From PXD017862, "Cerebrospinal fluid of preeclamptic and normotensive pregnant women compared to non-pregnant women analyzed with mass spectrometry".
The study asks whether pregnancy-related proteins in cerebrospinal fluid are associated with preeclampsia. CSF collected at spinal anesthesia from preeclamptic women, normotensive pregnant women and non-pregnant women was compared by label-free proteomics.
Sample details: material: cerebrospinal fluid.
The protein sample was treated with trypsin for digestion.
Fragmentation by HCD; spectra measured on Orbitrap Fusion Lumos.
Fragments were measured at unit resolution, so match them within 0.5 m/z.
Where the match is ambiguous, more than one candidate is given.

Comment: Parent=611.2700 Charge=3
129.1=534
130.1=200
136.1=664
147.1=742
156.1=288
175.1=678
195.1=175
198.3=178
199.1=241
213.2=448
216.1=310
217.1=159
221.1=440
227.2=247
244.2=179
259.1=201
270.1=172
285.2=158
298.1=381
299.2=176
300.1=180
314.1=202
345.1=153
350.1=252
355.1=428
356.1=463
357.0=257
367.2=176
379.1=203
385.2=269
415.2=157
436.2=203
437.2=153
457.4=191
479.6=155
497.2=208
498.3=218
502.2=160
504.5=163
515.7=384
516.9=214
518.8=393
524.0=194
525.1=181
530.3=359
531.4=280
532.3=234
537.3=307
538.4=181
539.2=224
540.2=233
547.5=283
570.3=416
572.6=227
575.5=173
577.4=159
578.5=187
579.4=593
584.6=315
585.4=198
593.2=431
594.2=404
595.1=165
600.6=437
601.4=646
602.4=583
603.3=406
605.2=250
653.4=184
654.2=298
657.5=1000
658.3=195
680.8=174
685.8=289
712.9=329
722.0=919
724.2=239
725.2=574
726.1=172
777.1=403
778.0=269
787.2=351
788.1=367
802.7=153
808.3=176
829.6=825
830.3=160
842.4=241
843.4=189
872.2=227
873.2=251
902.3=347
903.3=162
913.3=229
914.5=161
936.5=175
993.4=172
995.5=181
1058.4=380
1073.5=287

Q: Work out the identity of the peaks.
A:
156.1: y1
213.2: y2
415.2: y4
530.3: y5
787.2: y7
902.3: y8
515.7: y9 2+
572.6: y10 2+
600.6: y11 2+
657.5: y12 2+
722.0: y13 2+
829.6: y15 2+
873.2: y16 2+
175.1: b2
195.1: y2-H2O
244.2: b3-H2O
502.2: b5-NH3
147.1: a2
903.3: y8 isotope

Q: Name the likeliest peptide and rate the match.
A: SSSQELGLKDQEDSDGH 0.99

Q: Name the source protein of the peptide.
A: SPARC-like protein 1 (SPARCL1, Q14515), residues 90 to 106.

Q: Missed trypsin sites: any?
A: No cut occurred after K9, so the count is 1.